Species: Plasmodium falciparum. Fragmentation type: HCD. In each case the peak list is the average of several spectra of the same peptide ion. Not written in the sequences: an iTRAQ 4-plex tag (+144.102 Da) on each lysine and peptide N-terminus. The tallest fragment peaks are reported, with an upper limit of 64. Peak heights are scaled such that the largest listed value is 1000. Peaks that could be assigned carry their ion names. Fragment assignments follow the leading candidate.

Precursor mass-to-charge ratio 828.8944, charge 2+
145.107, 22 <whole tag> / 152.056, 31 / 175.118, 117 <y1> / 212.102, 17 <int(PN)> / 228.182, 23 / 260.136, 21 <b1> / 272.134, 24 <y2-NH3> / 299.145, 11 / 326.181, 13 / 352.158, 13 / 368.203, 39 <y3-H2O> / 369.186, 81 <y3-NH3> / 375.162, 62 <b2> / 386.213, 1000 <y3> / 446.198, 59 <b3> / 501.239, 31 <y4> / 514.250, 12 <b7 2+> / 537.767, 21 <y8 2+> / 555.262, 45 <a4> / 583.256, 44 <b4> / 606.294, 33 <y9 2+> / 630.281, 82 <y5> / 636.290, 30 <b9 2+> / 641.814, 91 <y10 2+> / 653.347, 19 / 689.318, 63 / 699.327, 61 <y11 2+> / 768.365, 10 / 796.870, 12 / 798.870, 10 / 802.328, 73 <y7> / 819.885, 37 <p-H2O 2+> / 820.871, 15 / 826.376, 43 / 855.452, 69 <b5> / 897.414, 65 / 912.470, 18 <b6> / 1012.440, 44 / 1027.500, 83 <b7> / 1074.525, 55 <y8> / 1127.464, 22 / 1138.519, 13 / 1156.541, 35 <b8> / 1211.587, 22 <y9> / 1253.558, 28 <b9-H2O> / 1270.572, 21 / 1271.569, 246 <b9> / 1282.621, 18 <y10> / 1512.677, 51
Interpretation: DDAHKGDEDPNR, high, 99%
Chemical formula: C61[13C]6H105N21[15N]2O26
Calculated mass: 1655.7743 Da
Intensity explained: 84%
Residues the ladder does not order: P10-N11